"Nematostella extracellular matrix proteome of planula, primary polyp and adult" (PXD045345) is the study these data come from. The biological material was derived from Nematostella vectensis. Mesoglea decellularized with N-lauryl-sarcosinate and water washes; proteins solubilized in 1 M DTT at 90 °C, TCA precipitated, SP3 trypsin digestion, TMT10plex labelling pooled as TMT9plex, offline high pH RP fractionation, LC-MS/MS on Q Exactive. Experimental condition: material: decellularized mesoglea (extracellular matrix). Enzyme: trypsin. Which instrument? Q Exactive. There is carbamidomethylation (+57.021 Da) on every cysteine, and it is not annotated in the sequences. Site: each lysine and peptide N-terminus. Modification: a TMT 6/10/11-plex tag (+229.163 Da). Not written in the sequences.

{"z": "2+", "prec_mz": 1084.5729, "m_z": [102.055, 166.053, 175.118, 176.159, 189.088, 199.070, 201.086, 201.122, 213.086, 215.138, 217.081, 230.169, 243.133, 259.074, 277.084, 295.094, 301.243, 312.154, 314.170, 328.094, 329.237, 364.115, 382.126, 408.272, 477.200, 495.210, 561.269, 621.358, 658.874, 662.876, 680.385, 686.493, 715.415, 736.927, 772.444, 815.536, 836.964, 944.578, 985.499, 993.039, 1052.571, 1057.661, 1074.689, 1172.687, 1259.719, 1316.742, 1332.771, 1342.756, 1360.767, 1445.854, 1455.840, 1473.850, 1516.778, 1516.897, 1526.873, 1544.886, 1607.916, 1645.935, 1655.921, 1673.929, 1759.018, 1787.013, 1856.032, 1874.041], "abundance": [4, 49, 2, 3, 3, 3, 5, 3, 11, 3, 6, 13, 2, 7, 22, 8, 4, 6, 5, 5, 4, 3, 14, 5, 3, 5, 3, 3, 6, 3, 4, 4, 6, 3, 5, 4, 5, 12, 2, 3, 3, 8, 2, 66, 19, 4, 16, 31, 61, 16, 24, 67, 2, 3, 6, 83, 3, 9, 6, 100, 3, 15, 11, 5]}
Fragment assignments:
166.053,y1+
295.094,y2+
382.126,y3+
495.210,y4+
329.237,b1+
686.493,b2+
815.536,b3+
944.578,b4+
1057.661,b5+
1172.687,b6+
1259.719,b7+
1360.767,b8+
1473.850,b9+
1544.886,b10+
1673.929,b11+
1787.013,b12+
1874.041,b13+
277.084,y2-H2O+
364.115,y3-H2O+
477.200,y4-H2O+
621.358,b7-H2O++
1342.756,b8-H2O+
1455.840,b9-H2O+
1526.873,b10-H2O+
1655.921,b11-H2O+
1856.032,b13-H2O+
993.039,b14-H2O++
301.243,a1+
1332.771,a8+
1445.854,a9+
1516.897,a10+
1645.935,a11+
1759.018,a12+
1052.571,precursor-CH4SO++
189.088,internal ST
199.070,internal SE-H2O
201.086,internal AE
201.122,internal LS
215.138,internal TL
217.081,internal SE
243.133,internal EL
314.170,internal LAE
102.055,imm(E)
230.169,tag ion
First choice: VKEELDSTLAELSEM[+15.9949], 0.99
PTMs: oxidation on M15 | Intensity explained: 89% | Bonds covered: 14 of 14 | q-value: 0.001 | Taxon: Nematostella vectensis | Precursor neutral mass: 2167.131 Da | Order not fixed by the main ion series: none